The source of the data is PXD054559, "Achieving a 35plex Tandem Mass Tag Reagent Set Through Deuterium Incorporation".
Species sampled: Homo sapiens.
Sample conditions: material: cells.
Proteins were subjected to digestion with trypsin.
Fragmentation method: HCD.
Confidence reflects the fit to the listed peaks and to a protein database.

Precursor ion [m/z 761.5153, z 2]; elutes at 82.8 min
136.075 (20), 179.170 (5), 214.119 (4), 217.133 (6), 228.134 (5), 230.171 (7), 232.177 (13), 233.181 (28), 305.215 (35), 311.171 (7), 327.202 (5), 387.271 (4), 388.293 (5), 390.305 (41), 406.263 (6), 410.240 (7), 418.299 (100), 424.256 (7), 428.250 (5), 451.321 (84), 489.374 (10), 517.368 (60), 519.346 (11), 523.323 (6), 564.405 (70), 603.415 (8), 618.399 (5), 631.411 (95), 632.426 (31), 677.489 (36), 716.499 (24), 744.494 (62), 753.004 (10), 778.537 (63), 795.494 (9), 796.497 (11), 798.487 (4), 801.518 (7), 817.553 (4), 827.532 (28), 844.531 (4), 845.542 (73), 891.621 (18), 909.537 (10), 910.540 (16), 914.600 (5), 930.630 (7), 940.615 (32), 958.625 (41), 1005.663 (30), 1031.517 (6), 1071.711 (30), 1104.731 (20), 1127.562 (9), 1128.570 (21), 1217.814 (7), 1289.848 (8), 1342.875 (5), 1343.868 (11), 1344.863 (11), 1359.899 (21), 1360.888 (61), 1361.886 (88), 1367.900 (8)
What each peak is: y1 +K[TMTpro] at 451.321, y2 +I at 564.405, y3 +I at 677.489, y4 +T at 778.537, y5 +I at 891.621, y6 +N at 1005.663, y7 +V at 1104.731, b1 +[TMTpro]-L at 418.299, b2 +V at 517.368, b3 +N at 631.411, b4 +I at 744.494, b5 +T at 845.542, b6 +I at 958.625, b7 +I at 1071.711, b5-18 at 827.532, b6-18 at 940.615, a1 at 390.305, a2 at 489.374, a3 at 603.415, a4 at 716.499, a5 at 817.553, a6 at 930.630, prec-17^2+ at 753.004, internal VN at 214.119, internal NI at 228.134, internal VNI at 327.202, internal VNIT at 428.250, whole tag at 305.215
Call: [TMTpro]-LVNITIIK[TMTpro] (0.90) or [TMTpro]-IVNITILK[TMTpro] (0.05)
The I/L forms fit the peaks equally well.
Mods: a TMTpro tag on the N-terminus and a TMTpro tag on K8
Monoisotopic mass: 1521.0151 Da
Precursor mass error: +0.6 ppm
Intensity explained: 67%
Residues the ladder does not order: none